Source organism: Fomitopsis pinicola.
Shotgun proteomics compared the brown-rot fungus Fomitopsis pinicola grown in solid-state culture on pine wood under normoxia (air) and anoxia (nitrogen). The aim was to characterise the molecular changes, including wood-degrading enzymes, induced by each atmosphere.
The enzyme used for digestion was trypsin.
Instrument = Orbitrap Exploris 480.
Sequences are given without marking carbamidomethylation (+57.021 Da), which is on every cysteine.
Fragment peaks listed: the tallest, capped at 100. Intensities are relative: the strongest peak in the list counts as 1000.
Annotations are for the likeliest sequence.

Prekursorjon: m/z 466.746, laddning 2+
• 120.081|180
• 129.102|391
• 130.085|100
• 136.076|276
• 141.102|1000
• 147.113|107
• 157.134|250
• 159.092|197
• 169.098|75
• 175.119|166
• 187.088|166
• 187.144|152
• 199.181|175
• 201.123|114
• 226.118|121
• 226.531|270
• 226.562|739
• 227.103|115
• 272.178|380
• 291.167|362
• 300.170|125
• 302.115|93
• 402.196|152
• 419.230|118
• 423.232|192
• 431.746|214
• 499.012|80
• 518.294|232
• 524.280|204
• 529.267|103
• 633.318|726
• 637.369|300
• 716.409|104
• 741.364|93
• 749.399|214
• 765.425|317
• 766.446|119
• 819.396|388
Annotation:
  147.113 y1
  291.167 y3
  419.230 y4
  518.294 y5
  633.318 y6
  819.396 y7
  300.170 b2
  129.102 y1-H2O
  130.085 y1-NH3
  402.196 y4-NH3
  272.178 a2
  159.092 imm(W)
Match: LWDVQSGK (very high, 99%)
PTMs: none | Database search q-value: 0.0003 | From protein: Eukaryotic translation initiation factor 3 subunit I (TIF34, S8EPW0) | Location: 86-93 | Observed mass: 931.477 Da | Stretches of unproven order: S6-G7
Probable second peptide in the scan: APQITTFR/2 at m/z 467.26, with b2 169.098, y1 175.119, y3 423.232, y4 524.280, y5 637.369, y6 765.425